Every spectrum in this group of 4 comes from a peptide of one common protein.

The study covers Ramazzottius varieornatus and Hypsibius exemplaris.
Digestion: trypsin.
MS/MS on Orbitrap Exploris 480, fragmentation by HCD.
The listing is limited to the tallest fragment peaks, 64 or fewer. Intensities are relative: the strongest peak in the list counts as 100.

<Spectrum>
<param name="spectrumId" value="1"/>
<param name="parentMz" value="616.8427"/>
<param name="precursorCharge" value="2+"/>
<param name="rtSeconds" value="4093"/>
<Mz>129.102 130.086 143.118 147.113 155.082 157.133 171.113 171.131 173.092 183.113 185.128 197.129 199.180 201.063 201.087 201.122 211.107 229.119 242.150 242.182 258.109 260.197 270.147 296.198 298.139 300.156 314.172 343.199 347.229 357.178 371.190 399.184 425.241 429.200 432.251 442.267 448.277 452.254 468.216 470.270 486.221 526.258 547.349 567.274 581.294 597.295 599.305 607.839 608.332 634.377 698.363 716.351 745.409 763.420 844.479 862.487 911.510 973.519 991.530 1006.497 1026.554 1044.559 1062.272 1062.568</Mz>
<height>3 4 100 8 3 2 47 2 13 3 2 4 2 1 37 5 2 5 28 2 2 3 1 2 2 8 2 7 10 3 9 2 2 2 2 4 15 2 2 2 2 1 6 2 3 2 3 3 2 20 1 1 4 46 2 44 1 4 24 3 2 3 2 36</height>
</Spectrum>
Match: GIAEVESVTSIK
Probability: 99%
Annotation: a2 at 143.118; b2 at 171.113; y7 at 763.420; y8 at 862.487; int(AE) at 201.087; y10 at 1062.568; b3 at 242.150; y9 at 991.530; y6 at 634.377; y4 at 448.277; int(AE-CO) at 173.092; y3 at 347.229; b4 at 371.190; y1 at 147.113; int(AEV) at 300.156; a4 at 343.199; y5 at 547.349; int(VT) at 201.122; int(EV) at 229.119; y9-H2O at 973.519; y7-H2O at 745.409; y1-NH3 at 130.086; y10-H2O at 1044.559; y1-H2O at 129.102; b6 at 599.305; precursor-H2O^2 at 607.839; y2 at 260.197; b6-H2O at 581.294; int(VT-H2O) at 183.113; precursor-NH3^2 at 608.332; b5-H2O at 452.254; int(AEVE) at 429.200; int(IA-CO) at 157.133; int(EV-H2O) at 211.107; y8-H2O at 844.479; int(IA) at 185.128; int(IAE) at 314.172

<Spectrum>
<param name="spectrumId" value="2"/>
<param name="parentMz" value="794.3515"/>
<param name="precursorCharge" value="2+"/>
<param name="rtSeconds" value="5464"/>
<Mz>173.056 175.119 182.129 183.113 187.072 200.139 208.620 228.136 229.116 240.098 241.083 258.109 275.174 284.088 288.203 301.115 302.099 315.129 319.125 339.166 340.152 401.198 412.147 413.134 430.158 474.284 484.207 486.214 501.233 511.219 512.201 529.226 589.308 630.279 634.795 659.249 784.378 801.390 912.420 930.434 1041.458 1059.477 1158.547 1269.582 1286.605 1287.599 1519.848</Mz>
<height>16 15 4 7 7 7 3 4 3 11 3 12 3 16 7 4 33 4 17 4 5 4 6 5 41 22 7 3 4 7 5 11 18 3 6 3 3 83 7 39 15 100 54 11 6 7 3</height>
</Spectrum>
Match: DGEQVEEPDDWLR
Probability: 99%
Annotation: y8 at 1059.477; y6 at 801.390; y9 at 1158.547; b4 at 430.158; y7 at 930.434; b3 at 302.099; y3 at 474.284; y4 at 589.308; b2 at 173.056; b3-H2O at 284.088; y8-H2O at 1041.458; y1 at 175.119; int(EQ) at 258.109; b5 at 529.226; int(EQ-H2O) at 240.098; y10-NH3 at 1269.582; int(GE) at 187.072; y2 at 288.203; y10 M+1 at 1287.599; b5-H2O at 511.219; y7-H2O at 912.420; int(QV-CO) at 200.139; b4-H2O at 412.147; y10-H2O^2 at 634.795; y10 at 1286.605; b4-NH3 at 413.134; b5-NH3 at 512.201; int(QV) at 228.136; a5 at 501.233; y6^2 at 401.198; int(GEQ) at 315.129; int(VE) at 229.116

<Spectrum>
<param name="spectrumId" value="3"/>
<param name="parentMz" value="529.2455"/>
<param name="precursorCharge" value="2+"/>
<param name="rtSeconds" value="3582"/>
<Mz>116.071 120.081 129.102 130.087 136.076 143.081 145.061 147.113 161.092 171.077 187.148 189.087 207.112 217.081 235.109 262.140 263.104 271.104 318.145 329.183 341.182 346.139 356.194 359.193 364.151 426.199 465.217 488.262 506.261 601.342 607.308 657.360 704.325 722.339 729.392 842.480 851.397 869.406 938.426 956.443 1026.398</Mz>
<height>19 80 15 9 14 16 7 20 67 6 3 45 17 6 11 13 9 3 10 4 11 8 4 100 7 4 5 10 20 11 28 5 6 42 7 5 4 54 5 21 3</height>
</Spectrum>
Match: TSFDTFPDK
Probability: 99%
Annotation: y3 at 359.193; F immonium at 120.081; a2 at 161.092; y7 at 869.406; b2 at 189.087; y6 at 722.339; y5 at 607.308; y8 at 956.443; y1 at 147.113; y4 at 506.261; int(SF-CO) at 207.112; y1-H2O at 129.102; y2 at 262.140; y3-H2O at 341.182; int(SF) at 235.109; b3-H2O at 318.145; int(FD) at 263.104; y1-NH3 at 130.087; int(FDT-H2O) at 346.139; int(FDT) at 364.151; b2-H2O at 171.077; int(DT) at 217.081; y6-H2O at 704.325; y8-H2O at 938.426; y7-H2O at 851.397; y7-H2O^2 at 426.199

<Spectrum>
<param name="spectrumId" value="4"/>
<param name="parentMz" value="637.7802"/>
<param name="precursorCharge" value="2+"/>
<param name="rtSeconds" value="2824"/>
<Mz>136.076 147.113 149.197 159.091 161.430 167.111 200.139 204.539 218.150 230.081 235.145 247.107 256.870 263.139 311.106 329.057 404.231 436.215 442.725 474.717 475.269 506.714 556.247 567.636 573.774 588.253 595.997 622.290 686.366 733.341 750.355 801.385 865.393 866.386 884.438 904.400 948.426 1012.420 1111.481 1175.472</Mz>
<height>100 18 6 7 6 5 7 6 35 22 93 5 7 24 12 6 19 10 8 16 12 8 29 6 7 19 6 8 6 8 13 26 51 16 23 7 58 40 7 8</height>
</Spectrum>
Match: VYM(+15.99)DQM(+15.99)AWAK
Probability: 99%
Annotation: Y immonium at 136.076; a2 at 235.145; y8-CH4SO at 948.426; y7 at 865.393; y8 at 1012.420; y2 at 218.150; y9-CH4SO^2 at 556.247; y7-CH4SO at 801.385; b2 at 263.139; y9^2 at 588.253; y3 at 404.231; y1 at 147.113; y8-CH4SO^2 at 474.717; y6 at 750.355; int(YM(+15.99)) at 311.106; y4 at 475.269; y8^2 at 506.714; y5 at 622.290; y9 at 1175.472; y6-NH3 at 733.341; y2-H2O at 200.139; y9-CH4SO at 1111.481; W immonium at 159.091; y6-CH4SO at 686.366

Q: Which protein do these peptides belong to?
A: Alpha-1,4 glucan phosphorylase (RvY_15658-1, A0A1D1VVP7, Ramazzottius varieornatus).

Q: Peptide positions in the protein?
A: GIAEVESVTSIK (18-29), DGEQVEEPDDWLR (173-185), TSFDTFPDK (326-334), VYMDQMAWAK (791-800).

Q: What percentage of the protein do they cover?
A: The peptides cover 44 of the 877 residues, i.e. 5%.